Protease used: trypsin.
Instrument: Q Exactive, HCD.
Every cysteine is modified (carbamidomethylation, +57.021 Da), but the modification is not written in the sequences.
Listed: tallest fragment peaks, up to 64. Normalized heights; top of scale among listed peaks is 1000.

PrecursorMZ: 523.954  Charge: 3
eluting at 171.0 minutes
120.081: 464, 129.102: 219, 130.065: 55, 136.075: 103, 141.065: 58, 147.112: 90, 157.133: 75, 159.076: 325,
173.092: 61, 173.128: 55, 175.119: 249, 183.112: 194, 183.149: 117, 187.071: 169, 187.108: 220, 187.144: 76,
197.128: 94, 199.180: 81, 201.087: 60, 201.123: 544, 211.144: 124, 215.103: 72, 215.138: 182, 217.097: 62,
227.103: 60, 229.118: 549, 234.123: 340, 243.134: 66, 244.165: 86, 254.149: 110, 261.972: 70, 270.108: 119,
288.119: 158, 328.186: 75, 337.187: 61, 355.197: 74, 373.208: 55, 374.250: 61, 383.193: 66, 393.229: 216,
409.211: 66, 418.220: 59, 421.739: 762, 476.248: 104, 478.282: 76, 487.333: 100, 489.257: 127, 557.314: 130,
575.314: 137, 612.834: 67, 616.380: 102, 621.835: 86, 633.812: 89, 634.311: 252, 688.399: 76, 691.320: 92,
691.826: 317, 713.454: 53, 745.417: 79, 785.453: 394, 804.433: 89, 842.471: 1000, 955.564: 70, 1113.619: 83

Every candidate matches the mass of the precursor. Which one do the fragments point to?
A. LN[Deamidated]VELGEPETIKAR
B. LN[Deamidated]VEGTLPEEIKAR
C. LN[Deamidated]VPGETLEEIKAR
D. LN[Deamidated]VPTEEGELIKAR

B, sequence LN[Deamidated]VEGTLPEEIKAR.

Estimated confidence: 0.98
Interpreted peaks: 175.12 is y1; 201.12 is a2; 229.12 is b2; 270.11 is EGT-H2O internal; 288.12 is EGT internal; 328.19 is b3; 373.21 is y6++; 374.25 is y3; 421.74 is y7++; 478.28 is y8++; 487.33 is y4; 557.31 is y10++; 612.83 is y11-H2O++; 616.38 is y5; 621.84 is y11++; 745.42 is y6; 842.47 is y7; 955.56 is y8; 1113.62 is y10